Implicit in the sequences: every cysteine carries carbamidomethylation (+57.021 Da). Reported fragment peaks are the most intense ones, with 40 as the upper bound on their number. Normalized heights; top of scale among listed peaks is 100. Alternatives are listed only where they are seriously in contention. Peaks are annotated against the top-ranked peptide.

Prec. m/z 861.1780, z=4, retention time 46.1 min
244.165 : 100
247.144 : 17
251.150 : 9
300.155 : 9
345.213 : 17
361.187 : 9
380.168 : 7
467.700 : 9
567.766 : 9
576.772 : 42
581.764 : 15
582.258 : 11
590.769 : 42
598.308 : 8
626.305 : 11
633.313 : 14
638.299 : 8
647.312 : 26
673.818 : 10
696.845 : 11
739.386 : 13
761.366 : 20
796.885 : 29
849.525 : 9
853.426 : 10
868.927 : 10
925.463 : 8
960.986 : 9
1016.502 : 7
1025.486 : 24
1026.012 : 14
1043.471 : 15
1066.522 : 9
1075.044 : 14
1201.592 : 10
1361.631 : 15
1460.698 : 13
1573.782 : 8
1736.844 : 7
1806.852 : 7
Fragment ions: 244.165 y2 +PK, 345.213 y3 +T, 1201.592 y10, 1361.631 y11 +C, 1460.698 y12 +V, 1573.782 y13 +L, 1736.844 y14 +Y, 868.927 y14^2, 925.463 y15^2 +L, 960.986 y16^2 +A, 1075.044 y18^2 +VE, 247.144 b2 +FV, 361.187 b3 +N, 626.305 b5 +QH, 739.386 b6 +L, 1043.471 b9 +CGS, 590.769 b10^2 +H, 647.312 b11^2 +L, 696.845 b12^2 +V, 761.366 b13^2 +E, 796.885 b14^2 +A, 853.426 b15^2 +L, 1016.502 y17-18^2, 1066.522 y18-17^2, 581.764 b10-18^2, 582.258 b10-17^2, 638.299 b11-18^2, 598.308 a5, 251.150 HL internal, 300.155 VEA internal, 380.168 NQH internal
Top candidate: FVNQHLCGSHLVEALYLVCGERGFFYTPK, 99%
Modifications: only the fixed ones
Intensity explained: 78%

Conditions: The sample derives from Homo sapiens. Sample details: strain: primary adipose-derived stem cells; medium: StemPro E8 serum- and albumin-free medium; time: 24 h preconditioning; method: nanoUPLC C18 reversed phase, Q Exactive Plus, positive mode, label-free. Fragmented by HCD.